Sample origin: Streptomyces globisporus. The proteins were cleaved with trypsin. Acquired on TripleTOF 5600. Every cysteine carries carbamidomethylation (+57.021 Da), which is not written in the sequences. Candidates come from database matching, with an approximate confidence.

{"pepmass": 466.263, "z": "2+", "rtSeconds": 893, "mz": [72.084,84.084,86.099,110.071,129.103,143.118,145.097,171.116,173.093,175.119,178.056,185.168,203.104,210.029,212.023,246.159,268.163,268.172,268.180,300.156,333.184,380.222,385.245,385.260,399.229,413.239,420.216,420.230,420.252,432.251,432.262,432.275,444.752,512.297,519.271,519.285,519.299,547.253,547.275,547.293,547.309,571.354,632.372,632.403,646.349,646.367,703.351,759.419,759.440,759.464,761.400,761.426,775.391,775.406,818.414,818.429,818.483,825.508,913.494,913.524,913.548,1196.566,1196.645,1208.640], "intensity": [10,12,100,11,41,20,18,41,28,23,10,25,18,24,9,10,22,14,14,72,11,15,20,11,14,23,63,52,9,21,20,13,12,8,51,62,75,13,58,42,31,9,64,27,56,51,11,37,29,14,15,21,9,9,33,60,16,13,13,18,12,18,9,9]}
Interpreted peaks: 86.099 (L/I immonium), 143.118 (a2), 171.116 (b2), 175.119 (y1), 246.159 (y2), 300.156 (b3), 333.184 (y3), 385.245 (a4), 413.239 (b4), 420.216 (y4), 519.285 (y5), 632.372 (y6), 761.426 (y7), 818.429 (y8)
Best match: LGEIVSSAR
Confidence: secure, 99%
Modified residues: none
Theoretical neutral mass: 930.5134 Da
Explained intensity: 35%
Bond coverage: 8 of 8
Measured neutral mass: 930.511 Da